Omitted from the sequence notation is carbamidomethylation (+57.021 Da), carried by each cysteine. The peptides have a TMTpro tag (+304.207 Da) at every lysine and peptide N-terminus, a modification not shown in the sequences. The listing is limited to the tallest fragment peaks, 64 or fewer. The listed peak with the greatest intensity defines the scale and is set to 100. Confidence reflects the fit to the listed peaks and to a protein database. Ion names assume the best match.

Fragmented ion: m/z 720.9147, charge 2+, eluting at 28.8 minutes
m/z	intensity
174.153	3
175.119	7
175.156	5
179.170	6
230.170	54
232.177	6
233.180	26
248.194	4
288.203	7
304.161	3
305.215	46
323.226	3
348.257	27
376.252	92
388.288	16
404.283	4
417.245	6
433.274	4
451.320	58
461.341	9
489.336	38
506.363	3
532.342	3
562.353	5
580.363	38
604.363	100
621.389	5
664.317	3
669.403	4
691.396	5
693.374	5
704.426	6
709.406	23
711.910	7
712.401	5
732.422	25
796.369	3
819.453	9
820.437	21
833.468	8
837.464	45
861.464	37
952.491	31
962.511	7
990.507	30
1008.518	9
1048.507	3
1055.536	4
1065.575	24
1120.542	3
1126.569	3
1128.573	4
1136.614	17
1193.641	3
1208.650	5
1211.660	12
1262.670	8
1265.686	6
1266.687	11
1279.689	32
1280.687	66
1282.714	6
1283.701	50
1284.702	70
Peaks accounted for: 451.320: y1 +K, 580.363: y2 +E, 709.406: y3 +E, 837.464: y4 +Q, 952.491: y5 +D, 1065.575: y6 +I, 376.252: b1 +A, 489.336: b2 +I, 604.363: b3 +D, 732.422: b4 +Q, 861.464: b5 +E, 990.507: b6 +E, 562.353: y2-H2O, 691.396: y3-H2O, 819.453: y4-H2O, 820.437: y4-NH3, 348.257: a1, 461.341: a2, 704.426: a4, 833.468: a5, 962.511: a6, 711.910: parent-H2O^2+, 712.401: parent-NH3^2+, 305.215: whole tag
Possible identities:
- AIDQEEK	confident, 99%
PTMs: only the fixed ones | Chemical formula: C50[13C]14H107N11[15N]4O21 | Monoisotopic mass: 1439.8117 Da | Error: +2.2 ppm | Matched intensity: 58% | Species: Homo sapiens | Precursor neutral mass: 1439.815 Da | Residues the ladder does not order: none

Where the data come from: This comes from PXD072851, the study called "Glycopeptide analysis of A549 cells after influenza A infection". The sample: organism: Homo sapiens; influenza A virus; strain: A549; material: cells; fraction: F13. For digestion, trypsin was used. Ion dissociation was performed by HCD.